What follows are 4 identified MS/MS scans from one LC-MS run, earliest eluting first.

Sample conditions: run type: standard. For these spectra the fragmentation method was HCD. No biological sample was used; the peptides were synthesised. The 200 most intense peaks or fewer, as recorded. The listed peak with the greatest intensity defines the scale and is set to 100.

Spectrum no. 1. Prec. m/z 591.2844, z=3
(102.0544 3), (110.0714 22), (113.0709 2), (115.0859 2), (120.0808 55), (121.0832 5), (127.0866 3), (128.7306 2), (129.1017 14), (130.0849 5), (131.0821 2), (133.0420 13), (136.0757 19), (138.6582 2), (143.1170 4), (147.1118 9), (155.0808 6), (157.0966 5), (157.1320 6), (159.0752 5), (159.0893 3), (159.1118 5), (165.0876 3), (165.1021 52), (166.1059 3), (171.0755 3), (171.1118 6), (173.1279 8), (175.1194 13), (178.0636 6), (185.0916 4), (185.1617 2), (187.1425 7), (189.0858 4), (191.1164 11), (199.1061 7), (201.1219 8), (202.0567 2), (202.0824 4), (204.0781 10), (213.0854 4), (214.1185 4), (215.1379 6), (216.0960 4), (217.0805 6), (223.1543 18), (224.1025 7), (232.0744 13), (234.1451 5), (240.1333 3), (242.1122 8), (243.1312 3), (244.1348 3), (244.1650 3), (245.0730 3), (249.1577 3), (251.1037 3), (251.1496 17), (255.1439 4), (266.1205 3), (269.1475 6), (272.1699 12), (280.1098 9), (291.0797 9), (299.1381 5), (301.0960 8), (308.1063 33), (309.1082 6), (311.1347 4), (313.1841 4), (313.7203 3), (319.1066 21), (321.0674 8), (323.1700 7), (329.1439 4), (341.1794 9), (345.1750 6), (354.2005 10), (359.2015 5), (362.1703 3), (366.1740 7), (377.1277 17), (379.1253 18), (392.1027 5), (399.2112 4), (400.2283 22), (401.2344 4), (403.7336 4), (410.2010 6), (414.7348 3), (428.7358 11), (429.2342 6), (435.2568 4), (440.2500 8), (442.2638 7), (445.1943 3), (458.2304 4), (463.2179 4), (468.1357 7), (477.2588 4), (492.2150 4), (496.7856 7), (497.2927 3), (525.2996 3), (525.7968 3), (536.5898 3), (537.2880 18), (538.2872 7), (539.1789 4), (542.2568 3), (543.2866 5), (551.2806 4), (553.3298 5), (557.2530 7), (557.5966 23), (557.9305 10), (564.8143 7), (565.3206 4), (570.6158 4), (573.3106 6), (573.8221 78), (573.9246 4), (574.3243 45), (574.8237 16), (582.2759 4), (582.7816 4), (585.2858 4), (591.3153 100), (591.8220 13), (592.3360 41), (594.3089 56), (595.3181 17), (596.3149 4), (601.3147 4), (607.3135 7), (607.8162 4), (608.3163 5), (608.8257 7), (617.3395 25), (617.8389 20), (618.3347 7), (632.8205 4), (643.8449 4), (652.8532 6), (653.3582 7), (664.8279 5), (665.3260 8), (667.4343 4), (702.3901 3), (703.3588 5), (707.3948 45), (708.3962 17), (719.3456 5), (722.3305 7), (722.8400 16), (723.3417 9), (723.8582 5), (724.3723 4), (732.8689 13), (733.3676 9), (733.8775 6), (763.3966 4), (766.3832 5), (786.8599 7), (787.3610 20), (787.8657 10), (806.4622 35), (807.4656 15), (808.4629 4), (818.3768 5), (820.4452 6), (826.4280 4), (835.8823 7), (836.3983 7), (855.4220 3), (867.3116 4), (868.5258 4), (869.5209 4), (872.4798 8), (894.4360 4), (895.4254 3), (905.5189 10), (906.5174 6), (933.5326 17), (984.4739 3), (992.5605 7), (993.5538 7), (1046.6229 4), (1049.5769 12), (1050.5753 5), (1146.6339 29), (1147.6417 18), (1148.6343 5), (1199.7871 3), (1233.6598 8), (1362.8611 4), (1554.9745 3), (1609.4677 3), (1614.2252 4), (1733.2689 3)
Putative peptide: FC[Carbamidomethyl]C[Carbamidomethyl]ASPGSVVLGHGAPR (prob. 0.99)
Mass error: +1.1 ppm
Order not shown by the fragments: G14-A15
Fragment assignments: y12++ = 573.8221 | y6 = 594.3089 | immonium F = 120.0808 | y12++ 13C = 574.3243 | y7 = 707.3948 | y8 = 806.4622 | b2 = 308.1063 | y12 = 1146.6339 | y13++ = 617.3395 | immonium H = 110.0714 | y4 = 400.2283 | internal-C[Carbamidomethyl]AS = 319.1066 | y13++ 13C = 617.8389 | y12 13C = 1147.6417 | y5 = 537.2880 | y7 13C = 708.3962 | y12++ 13C2 = 574.8237 | y8 13C = 807.4656 | internal-C[Carbamidomethyl]A = 232.0744 | y1 = 175.1194 | y15++ = 732.8689 | immonium C(cam) = 133.0420 | y2 = 272.1699 | y11 = 1049.5769 | internal-C[Carbamidomethyl]A-CO = 204.0781 | y7++ = 354.2005 | y9 = 905.5189 | internal-PGSV = 341.1794 | y15++ 13C = 733.3676 | a2 = 280.1098 | internal-PGSVV = 440.2500 | internal-SPG = 242.1122 | y13 = 1233.6598 | internal-C[Carbamidomethyl]C[Carbamidomethyl] = 321.0674 | internal-C[Carbamidomethyl]AS-H2O = 301.0960 | y10 = 992.5605 | y5 13C = 538.2872 | b3 = 468.1357 | y13++ 13C2 = 618.3347 | y10++ = 496.7856 | y12-H2O++ = 564.8143 | y14++ 13C = 653.3582 | y13-NH3++ = 608.8257 | internal-SPG-H2O = 224.1025 | y5++ = 269.1475 | y9 13C = 906.5174 | b2 13C = 309.1082 | y14++ = 652.8532 | internal-LG = 171.1118 | internal-PG = 155.0808 | internal-C[Carbamidomethyl]C[Carbamidomethyl]A = 392.1027 | y15-H2O++ = 723.8582 | y11 13C = 1050.5753 | internal-PGSVVL = 553.3298 | internal-SP-CO = 157.0966 | internal-AS = 159.0752 | immonium F 13C = 121.0832 | y2-NH3 = 255.1439 | prec-H2O+++ = 585.2858 | y12-H2O++ 13C = 565.3206 | y14-H2O++ = 643.8449 | y8 13C2 = 808.4629 | y4 13C = 401.2344 | internal-SP = 185.0916 | internal-LG-CO = 143.1170 | b8 = 867.3116 | b4 = 539.1789 | internal-SPGS = 329.1439 | y8++ = 403.7336 | y11++ = 525.2996 | y16+++ = 542.2568 | y11++ 13C = 525.7968 | internal-PG-CO = 127.0866 | internal-AS-CO = 131.0821

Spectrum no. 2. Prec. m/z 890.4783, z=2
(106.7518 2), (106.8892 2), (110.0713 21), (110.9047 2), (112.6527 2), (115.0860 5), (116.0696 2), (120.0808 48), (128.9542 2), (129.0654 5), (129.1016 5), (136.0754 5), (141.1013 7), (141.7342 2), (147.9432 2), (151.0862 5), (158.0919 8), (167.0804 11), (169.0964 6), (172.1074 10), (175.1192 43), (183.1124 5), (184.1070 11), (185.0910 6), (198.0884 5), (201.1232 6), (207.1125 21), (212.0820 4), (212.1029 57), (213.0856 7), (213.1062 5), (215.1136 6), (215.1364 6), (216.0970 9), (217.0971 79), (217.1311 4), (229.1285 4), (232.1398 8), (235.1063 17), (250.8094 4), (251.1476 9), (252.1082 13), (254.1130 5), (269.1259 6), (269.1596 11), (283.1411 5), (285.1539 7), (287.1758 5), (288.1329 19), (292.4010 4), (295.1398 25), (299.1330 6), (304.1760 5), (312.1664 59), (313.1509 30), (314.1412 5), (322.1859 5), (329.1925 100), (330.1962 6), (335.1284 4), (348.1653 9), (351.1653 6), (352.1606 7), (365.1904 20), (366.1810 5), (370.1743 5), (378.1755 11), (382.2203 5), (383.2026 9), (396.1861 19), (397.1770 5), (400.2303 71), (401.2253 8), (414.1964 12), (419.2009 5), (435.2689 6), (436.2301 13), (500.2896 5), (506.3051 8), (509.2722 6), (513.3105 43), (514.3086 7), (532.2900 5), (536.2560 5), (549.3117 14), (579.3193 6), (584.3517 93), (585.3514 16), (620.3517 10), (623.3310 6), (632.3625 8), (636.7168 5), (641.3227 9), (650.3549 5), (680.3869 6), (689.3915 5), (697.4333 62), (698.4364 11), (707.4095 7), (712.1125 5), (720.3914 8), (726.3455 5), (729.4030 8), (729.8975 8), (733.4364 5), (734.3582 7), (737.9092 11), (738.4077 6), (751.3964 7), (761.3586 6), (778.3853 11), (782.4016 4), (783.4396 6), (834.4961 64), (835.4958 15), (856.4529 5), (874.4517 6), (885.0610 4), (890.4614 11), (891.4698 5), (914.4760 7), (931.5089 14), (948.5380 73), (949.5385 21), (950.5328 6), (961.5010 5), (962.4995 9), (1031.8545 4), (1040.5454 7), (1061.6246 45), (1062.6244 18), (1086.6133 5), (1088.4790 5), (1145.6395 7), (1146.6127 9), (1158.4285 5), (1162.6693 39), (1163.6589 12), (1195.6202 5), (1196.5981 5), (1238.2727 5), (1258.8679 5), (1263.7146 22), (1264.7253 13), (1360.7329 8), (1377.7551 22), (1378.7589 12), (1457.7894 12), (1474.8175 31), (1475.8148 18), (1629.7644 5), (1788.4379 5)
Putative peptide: FSAPNTTLNHLALAPGR (prob. 0.99)
Mass error: -0.4 ppm
Order not shown by the fragments: F1-S2
Fragment assignments: y3 = 329.1925 | y6 = 584.3517 | b2-H2O = 217.0971 | y9 = 948.5380 | y4 = 400.2303 | y8 = 834.4961 | y7 = 697.4333 | y3-NH3 = 312.1664 | internal-PN = 212.1029 | immonium F = 120.0808 | y10 = 1061.6246 | y1 = 175.1192 | y5 = 513.3105 | y11 = 1162.6693 | y14 = 1474.8175 | internal-PNT = 313.1509 | internal-PNT-H2O = 295.1398 | y12 = 1263.7146 | y13 = 1377.7551 | immonium H = 110.0713 | a2 = 207.1125 | y9 13C = 949.5385 | internal-LNH = 365.1904 | b3-H2O = 288.1329 | y14 13C = 1475.8148 | y10 13C = 1062.6244 | b2 = 235.1063 | y6 13C = 585.3514 | y8 13C = 835.4958 | y9-NH3 = 931.5089 | internal-NH = 252.1082 | internal-NHLA = 436.2301 | y12 13C = 1264.7253 | y13 13C = 1378.7589 | y14-NH3 = 1457.7894 | internal-PNTT = 414.1964 | y14++ = 737.9092 | internal-PN-CO = 184.1070 | y7 13C = 698.4364 | y4-NH3 = 383.2026 | internal-PNTTLN = 641.3227 | internal-NT = 216.0970 | y13-NH3 = 1360.7329 | y2 = 232.1398 | y1-NH3 = 158.0919 | y12++ = 632.3625 | y14-NH3++ = 729.4030 | internal-AP-CO = 141.1013 | y11-NH3 = 1145.6395 | y13-H2O++ = 680.3869 | y14++ 13C = 738.4077 | y2-NH3 = 215.1136 | internal-AP = 169.0964 | y3 13C = 330.1962 | internal-HLAL = 435.2689 | y4-H2O = 382.2203 | internal-NT-H2O = 198.0884 | internal-SAPN = 370.1743 | internal-HLA = 322.1859 | b11 = 1196.5981 | internal-APN = 283.1411 | internal-PN 13C = 213.1062 | y13++ = 689.3915

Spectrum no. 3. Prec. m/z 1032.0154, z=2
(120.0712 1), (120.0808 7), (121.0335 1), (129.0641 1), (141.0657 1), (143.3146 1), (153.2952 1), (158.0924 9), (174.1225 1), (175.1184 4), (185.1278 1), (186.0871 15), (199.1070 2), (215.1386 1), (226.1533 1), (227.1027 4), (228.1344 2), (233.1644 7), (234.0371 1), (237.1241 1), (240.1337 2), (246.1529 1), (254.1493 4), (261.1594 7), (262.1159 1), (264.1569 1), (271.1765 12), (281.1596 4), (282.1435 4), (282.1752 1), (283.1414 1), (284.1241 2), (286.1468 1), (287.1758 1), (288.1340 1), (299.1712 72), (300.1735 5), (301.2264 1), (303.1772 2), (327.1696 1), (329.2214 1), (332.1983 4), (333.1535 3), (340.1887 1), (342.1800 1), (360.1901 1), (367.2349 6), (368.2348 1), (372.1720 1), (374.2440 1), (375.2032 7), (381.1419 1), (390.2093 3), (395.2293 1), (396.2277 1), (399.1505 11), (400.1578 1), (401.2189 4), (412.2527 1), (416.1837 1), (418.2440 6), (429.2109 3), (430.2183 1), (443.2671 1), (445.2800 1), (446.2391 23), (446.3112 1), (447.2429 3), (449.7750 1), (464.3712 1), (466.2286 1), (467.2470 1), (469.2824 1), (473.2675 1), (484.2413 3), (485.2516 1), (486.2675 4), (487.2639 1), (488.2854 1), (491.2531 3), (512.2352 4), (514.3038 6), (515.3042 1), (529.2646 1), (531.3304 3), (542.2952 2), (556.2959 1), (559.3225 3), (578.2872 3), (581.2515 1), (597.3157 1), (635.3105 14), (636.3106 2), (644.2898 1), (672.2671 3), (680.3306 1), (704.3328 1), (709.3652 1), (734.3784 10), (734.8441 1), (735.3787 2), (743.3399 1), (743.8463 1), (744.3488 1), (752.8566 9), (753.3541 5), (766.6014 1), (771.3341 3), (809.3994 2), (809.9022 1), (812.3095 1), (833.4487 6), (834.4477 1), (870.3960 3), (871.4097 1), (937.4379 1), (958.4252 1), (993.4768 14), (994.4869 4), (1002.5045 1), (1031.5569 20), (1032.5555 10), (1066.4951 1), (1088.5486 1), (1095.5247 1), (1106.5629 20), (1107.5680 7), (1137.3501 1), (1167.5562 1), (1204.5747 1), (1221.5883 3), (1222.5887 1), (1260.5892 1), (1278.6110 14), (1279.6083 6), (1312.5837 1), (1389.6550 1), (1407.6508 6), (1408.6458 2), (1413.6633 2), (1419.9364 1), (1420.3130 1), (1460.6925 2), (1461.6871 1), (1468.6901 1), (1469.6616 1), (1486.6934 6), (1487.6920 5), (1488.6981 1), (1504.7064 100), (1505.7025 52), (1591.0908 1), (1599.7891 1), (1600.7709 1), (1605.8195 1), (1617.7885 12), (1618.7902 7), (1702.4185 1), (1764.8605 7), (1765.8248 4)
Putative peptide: NALFLPEGDIC[Carbamidomethyl]VVGSTSGAR (prob. 0.99)
Mass error: +0.4 ppm
Order not shown by the fragments: N1-A2
Fragment assignments: y15 = 1504.7064 | b3 = 299.1712 | y15 13C = 1505.7025 | b4 = 446.2391 | y11 = 1106.5629 | b2 = 186.0871 | y13 = 1278.6110 | y7 = 635.3105 | y10 = 993.4768 | a3 = 271.1765 | y16 = 1617.7885 | internal-PEGD = 399.1505 | y8 = 734.3784 | a2 = 158.0924 | y15++ = 752.8566 | immonium F = 120.0808 | y11 13C = 1107.5680 | y16 13C = 1618.7902 | internal-LF = 261.1594 | internal-LF-CO = 233.1644 | y17 = 1764.8605 | y15-H2O = 1486.6934 | y14 = 1407.6508 | a4 = 418.2440 | y13 13C = 1279.6083 | y9 = 833.4487 | b3 13C = 300.1735 | y15++ 13C = 753.3541 | y15-H2O 13C = 1487.6920 | internal-PEGDI = 512.2352 | b3-H2O = 281.1596 | b3-NH3 = 282.1435 | internal-PE = 227.1027 | y1 = 175.1184 | y10 13C = 994.4869 | internal-ALF = 332.1983 | y12 = 1221.5883 | b4 13C = 447.2429 | b4-NH3 = 429.2109 | internal-PEGDIC[Carbamidomethyl] = 672.2671 | b5 = 559.3225 | y4 = 390.2093 | a5 = 531.3304 | y5 = 491.2531 | y6 = 578.2872 | y7 13C = 636.3106 | y16++ = 809.3994 | y14 13C = 1408.6458 | y3 = 303.1772 | y8 13C = 735.3787 | internal-PE-CO = 199.1070 | b5-NH3 = 542.2952 | internal-PEG = 284.1241 | internal-AL = 185.1278 | y9 13C = 834.4477 | y12 13C = 1222.5887 | y16++ 13C = 809.9022 | y15-H2O 13C2 = 1488.6981 | y15-NH3++ = 744.3488 | internal-LPE = 340.1887 | y16-H2O = 1599.7891 | y2 = 246.1529 | internal-PEGD 13C = 400.1578 | b4-NH3 13C = 430.2183 | internal-LFL = 374.2440 | y16-NH3 = 1600.7709 | internal-ALFL = 445.2800 | y13-H2O = 1260.5892 | y14++ = 704.3328 | y11-H2O = 1088.5486 | internal-GA = 129.0641

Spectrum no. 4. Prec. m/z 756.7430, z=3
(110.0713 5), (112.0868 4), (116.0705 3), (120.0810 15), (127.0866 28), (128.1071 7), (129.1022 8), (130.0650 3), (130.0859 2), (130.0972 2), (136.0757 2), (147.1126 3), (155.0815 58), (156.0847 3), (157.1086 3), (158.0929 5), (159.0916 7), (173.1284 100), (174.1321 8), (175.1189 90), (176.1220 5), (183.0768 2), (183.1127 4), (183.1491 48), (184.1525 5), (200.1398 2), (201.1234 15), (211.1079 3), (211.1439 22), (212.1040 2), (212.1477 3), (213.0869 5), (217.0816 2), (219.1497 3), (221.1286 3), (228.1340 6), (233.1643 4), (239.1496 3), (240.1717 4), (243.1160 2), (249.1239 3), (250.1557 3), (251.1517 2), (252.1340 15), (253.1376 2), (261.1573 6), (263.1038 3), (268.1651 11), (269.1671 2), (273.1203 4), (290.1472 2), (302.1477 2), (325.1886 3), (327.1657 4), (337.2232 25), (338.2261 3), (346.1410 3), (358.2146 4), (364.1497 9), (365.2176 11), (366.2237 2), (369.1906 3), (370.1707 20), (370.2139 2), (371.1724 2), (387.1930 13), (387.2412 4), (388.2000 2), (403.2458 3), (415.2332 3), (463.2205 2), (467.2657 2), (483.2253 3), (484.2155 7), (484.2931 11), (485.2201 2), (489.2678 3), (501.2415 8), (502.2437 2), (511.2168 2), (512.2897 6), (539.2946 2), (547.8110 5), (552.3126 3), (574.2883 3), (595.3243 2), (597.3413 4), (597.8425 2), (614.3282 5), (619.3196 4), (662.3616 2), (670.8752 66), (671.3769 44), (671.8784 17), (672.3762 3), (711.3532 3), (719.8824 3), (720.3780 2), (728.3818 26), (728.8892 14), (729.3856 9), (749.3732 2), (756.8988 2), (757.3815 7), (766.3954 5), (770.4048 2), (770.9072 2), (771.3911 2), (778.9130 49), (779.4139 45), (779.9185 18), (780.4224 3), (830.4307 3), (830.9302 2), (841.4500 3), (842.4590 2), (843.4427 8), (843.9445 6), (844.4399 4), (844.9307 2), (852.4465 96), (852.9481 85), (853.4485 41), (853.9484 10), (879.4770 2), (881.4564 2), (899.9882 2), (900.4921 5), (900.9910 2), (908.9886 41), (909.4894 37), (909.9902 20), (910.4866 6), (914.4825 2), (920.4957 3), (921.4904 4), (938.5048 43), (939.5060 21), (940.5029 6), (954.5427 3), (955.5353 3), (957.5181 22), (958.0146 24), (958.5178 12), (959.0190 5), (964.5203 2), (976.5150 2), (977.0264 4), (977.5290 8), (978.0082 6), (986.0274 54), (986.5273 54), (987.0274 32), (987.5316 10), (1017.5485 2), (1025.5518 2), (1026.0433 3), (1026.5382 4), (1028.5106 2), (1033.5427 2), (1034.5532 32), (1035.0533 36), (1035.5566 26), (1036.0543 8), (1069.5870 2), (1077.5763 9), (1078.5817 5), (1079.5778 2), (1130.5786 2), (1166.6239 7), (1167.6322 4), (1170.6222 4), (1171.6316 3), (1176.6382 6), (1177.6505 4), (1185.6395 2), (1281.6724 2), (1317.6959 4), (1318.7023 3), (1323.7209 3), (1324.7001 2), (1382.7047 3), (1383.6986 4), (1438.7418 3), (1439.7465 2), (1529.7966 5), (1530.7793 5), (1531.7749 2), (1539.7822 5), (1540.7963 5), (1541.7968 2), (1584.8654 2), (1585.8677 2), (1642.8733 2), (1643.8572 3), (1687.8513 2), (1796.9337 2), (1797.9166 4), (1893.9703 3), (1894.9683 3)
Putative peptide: TVPGPLFTDFVRPLNINPDR (prob. 0.99)
Mass error: +0.4 ppm
Order not shown by the fragments: T1-V2, T8-D9, L14-N15, N17-P18
Fragment assignments: a2 = 173.1284 | y14++ = 852.4465 | y1 = 175.1189 | y14++ 13C = 852.9481 | y11++ = 670.8752 | internal-PG = 155.0815 | y17++ 13C = 986.5273 | y17++ = 986.0274 | y13++ = 778.9130 | internal-PL-CO = 183.1491 | y13++ 13C = 779.4139 | y11++ 13C = 671.3769 | y8 = 938.5048 | y15++ = 908.9886 | y14++ 13C2 = 853.4485 | y15++ 13C = 909.4894 | y18++ 13C = 1035.0533 | y18++ = 1034.5532 | y17++ 13C2 = 987.0274 | internal-PG-CO = 127.0866 | y18++ 13C2 = 1035.5566 | y16++ 13C = 958.0146 | y16++ = 957.5181 | internal-PL = 211.1439 | y8 13C = 939.5060 | y3-NH3 = 370.1707 | y15++ 13C2 = 909.9902 | y13++ 13C2 = 779.9185 | y11++ 13C2 = 671.8784 | internal-PGP = 252.1340 | immonium F = 120.0810 | b2 = 201.1234 | y16++ 13C2 = 958.5178 | internal-GPL = 268.1651 | internal-PGPL = 365.2176 | y17++ 13C3 = 987.5316 | y14++ 13C3 = 853.9484 | internal-FTD = 364.1497 | y9-NH3 = 1077.5763 | y18++ 13C3 = 1036.0543 | y4 = 501.2415 | y17-H2O++ 13C = 977.5290 | a2 13C = 174.1321 | y14-H2O++ = 843.4427 | y4-NH3 = 484.2155 | internal-LN = 228.1340 | y15++ 13C3 = 910.4866 | y8 13C2 = 940.5029 | y14-H2O++ 13C = 843.9445 | internal-LF = 261.1573 | y10-NH3 = 1176.6382 | internal-PGPLF = 512.2897 | y9-NH3 13C = 1078.5817 | internal-PL-CO 13C = 184.1525 | y1-NH3 = 158.0929 | y13-NH3 = 1539.7822 | y16++ 13C3 = 959.0190 | y1 13C = 176.1220 | y9++ = 547.8110 | y5 = 614.3282 | y13-NH3 13C = 1540.7963 | internal-PD = 213.0869 | internal-LF-CO = 233.1643 | y10++ = 597.3413 | internal-PLF = 358.2146 | y14-H2O++ 13C2 = 844.4399 | y10-NH3 13C = 1177.6505 | y17-H2O++ = 977.0264 | y2-NH3 = 273.1203 | immonium R-NH3 = 112.0868 | b2-H2O = 183.1127 | y11++ 13C3 = 672.3762 | internal-PLN = 325.1886 | y7 = 841.4500 | y12-NH3 = 1438.7418 | internal-DF = 263.1038 | internal-PG 13C = 156.0847 | y11-NH3 = 1323.7209 | internal-FVR = 403.2458 | internal-PLFTD = 574.2883 | internal-PL 13C = 212.1477 | y3-H2O = 369.1906 | y13++ 13C3 = 780.4224 | y12-NH3++ = 719.8824 | internal-PLNIN = 552.3126 | y8-H2O = 920.4957 | internal-GPLF = 415.2332 | y1-H2O = 157.1086 | internal-FT = 249.1239 | internal-FT-CO = 221.1286 | internal-FTD-H2O = 346.1410 | y12-NH3 13C = 1439.7465 | y11-NH3++ = 662.3616 | y13-NH3++ = 770.4048 | y10++ 13C = 597.8425 | y3-NH3 13C = 371.1724 | y7 13C = 842.4590 | y4 13C = 502.2437 | internal-PGP 13C = 253.1376 | y13-NH3++ 13C = 770.9072 | y18-H2O++ = 1025.5518 | internal-NP = 212.1040 | y9-NH3 13C2 = 1079.5778 | y12-NH3++ 13C = 720.3780 | y9-NH3++ = 539.2946 | internal-FTDF = 511.2168 | internal-LN-CO = 200.1398 | internal-TDFV = 463.2205 | internal-PGPL 13C = 366.2237 | internal-TD = 217.0816 | y2 = 290.1472 | y4-NH3 13C = 485.2201 | internal-GPL 13C = 269.1671 | y15-H2O++ = 899.9882 | y13-NH3 13C2 = 1541.7968